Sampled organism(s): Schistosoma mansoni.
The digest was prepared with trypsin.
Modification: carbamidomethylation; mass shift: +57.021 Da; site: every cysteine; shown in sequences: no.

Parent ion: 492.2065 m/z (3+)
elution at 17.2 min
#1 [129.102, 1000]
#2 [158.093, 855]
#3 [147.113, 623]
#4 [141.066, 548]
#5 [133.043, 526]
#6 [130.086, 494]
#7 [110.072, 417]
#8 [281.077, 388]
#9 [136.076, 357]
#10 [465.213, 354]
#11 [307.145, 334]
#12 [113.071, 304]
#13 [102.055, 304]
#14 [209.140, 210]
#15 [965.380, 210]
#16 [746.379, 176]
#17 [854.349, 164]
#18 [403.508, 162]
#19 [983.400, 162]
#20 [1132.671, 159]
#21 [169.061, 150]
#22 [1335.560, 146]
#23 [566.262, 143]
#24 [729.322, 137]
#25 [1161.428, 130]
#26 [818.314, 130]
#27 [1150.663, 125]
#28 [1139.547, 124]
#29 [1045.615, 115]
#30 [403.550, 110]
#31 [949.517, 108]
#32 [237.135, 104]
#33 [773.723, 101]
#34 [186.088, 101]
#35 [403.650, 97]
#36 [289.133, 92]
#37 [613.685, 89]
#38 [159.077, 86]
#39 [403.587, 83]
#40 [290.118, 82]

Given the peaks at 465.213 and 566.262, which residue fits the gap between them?
Gap of 101.049 observed, consistent with residue mass 101.048 for threonine (T).

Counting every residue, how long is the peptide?
12 amino acid residues.

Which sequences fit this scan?
NAECDRYTGTCK, 0.99

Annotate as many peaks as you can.
- 129.10: y1-H2O
- 158.09: a2
- 147.11: y1
- 133.04: Imm-C(cam)
- 130.09: y1-NH3
- 136.08: Imm-Y
- 465.21: y4
- 307.15: y2
- 102.06: Imm-E
- 169.06: b2-NH3
- 566.26: y5
- 729.32: y6
- 186.09: b2
- 289.13: y2-H2O
- 290.12: y2-NH3

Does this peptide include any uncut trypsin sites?
The peptide has 1, after R6.

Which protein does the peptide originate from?
Egf-like domain protein (A0A5K4ESR8), residues 1655 to 1666; it is shared, with other genes numbering 3.

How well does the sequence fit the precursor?
Computed m/z 492.2065, giving 0.0 ppm error.

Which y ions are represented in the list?
y1, y2, y4, y5 and y6.